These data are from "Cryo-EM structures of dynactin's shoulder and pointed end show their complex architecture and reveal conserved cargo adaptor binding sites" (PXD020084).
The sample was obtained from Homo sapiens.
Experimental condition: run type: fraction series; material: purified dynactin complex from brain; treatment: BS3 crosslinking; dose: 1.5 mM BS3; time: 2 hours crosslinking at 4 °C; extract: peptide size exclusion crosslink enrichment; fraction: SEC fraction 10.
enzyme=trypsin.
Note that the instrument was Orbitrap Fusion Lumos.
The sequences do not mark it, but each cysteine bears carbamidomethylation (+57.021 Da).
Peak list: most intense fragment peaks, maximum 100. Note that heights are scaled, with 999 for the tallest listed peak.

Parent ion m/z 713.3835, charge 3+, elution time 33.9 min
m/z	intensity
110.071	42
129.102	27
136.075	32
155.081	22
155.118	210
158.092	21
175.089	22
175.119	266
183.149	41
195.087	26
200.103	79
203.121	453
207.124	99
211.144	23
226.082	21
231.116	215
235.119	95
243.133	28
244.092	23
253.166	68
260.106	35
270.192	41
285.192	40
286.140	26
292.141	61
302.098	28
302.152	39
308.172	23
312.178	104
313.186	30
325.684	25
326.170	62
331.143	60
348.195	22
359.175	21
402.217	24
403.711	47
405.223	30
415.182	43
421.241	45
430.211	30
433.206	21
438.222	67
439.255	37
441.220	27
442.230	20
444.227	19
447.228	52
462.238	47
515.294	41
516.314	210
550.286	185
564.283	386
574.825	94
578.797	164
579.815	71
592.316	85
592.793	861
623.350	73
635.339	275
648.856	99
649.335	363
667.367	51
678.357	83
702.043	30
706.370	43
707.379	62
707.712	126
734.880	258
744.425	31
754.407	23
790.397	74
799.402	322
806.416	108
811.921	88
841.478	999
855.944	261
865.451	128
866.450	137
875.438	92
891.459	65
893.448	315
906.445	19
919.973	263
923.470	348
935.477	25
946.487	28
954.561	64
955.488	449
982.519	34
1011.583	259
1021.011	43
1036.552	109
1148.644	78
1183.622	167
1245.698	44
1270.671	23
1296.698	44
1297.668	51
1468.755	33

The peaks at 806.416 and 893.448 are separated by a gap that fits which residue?
The distance between the peaks is 87.032, which fits the residue mass of serine (S), 87.032.

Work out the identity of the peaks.
175.119: y1+, 516.314: y4+, 744.425: y6+, 841.478: y7+, 421.241: y7++, 954.561: y8+, 1011.583: y9+, 1148.644: y10+, 574.825: y10++, 1245.698: y11+, 623.350: y11++, 855.944: y15++, 270.192: b2+, 515.294: b5+, 678.357: b6+, 806.416: b7+, 403.711: b7++, 893.448: b8+, 447.228: b8++, 564.283: b10++, 592.793: b11++, 1297.668: b12+, 649.335: b12++, 754.407: b14++, 811.921: b15++, 982.519: b18++, 158.092: y1-NH3+, 253.166: b2-NH3+, 875.438: b8-H2O+, 438.222: b8-H2O++, 865.451: a8+, 707.379: precursor-H2O+++, 707.712: precursor-NH3+++, 183.149: internal-IP-CO, 195.087: internal-HG, 207.124: internal-PH-CO, 211.144: internal-IP, 235.119: internal-PH, 292.141: internal-PHG, 308.172: internal-HGI, 326.170: internal-PID, 405.223: internal-PHGI, 439.255: internal-IPID, 667.367: internal-PIDLLD, 110.071: H immonium, 136.075: Y immonium, 866.450: a8+ isotope

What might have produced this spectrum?
IRGTSYQSPHGIPIDLLDR
Reliability: 0.99

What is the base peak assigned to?
Ion y7+ is the peak at m/z 841.478: the last 7 residues (PIDLLDR), charge 1+.

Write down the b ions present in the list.
b2, b5, b6, b7, b8, b10, b11, b12, b14, b15 and b18.

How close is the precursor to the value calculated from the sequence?
We calculate m/z 713.3833, so the error is +0.3 ppm.

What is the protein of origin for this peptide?
RuvB-like 2 (RUVBL2, Q9Y230), residues 335 to 353.